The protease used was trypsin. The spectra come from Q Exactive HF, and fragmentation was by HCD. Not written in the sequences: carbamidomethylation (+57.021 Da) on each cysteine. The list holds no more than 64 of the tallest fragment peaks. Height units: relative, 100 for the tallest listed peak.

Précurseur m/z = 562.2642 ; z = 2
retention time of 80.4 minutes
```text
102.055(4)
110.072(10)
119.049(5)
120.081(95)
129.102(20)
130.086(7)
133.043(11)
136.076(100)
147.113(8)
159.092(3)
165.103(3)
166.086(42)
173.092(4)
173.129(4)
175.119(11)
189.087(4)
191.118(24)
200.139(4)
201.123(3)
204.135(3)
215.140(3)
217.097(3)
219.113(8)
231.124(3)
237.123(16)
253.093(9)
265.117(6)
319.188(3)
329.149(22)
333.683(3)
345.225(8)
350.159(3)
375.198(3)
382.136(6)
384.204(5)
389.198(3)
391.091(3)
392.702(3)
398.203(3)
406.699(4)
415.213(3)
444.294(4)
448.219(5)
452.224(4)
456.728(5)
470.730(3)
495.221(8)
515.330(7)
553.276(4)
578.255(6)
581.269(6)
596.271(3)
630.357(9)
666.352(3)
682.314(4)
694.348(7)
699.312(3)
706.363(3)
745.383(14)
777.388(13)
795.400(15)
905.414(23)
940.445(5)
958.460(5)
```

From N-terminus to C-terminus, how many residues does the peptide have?
10 residues long.

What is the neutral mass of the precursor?
1122.514 Da, where the mass equals 2 times (m/z − 1.00728).

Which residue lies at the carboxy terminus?
That is arginine (R).

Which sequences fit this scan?
  AFCDDAVGLR, 99%

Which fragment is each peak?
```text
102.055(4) ?
110.072(10) ?
119.049(5) ?
120.081(95) imm F
129.102(20) ?
130.086(7) ?
133.043(11) imm C(cam)
136.076(100) ?
147.113(8) ?
159.092(3) ?
165.103(3) ?
166.086(42) ?
173.092(4) ?
173.129(4) ?
175.119(11) y1
189.087(4) ?
191.118(24) a2
200.139(4) ?
201.123(3) ?
204.135(3) ?
215.140(3) ?
217.097(3) ?
219.113(8) b2
231.124(3) ?
237.123(16) ?
253.093(9) ?
265.117(6) ?
319.188(3) ?
329.149(22) ?
333.683(3) ?
345.225(8) y3
350.159(3) ?
375.198(3) ?
382.136(6) ?
384.204(5) ?
389.198(3) ?
391.091(3) internal CDD
392.702(3) ?
398.203(3) ?
406.699(4) ?
415.213(3) ?
444.294(4) y4
448.219(5) ?
452.224(4) ?
456.728(5) ?
470.730(3) ?
495.221(8) ?
515.330(7) y5
553.276(4) ?
578.255(6) ?
581.269(6) ?
596.271(3) ?
630.357(9) y6
666.352(3) ?
682.314(4) ?
694.348(7) ?
699.312(3) ?
706.363(3) ?
745.383(14) y7
777.388(13) ?
795.400(15) ?
905.414(23) y8
940.445(5) ?
958.460(5) ?
```
Looks chimeric with: AKHDELTYF, charge 2, m/z 562.28; its peaks: y1 166.086, b2 200.139, y2 329.149, b4 452.224, b5 581.269, b6 694.348, b7 795.400, b8 958.460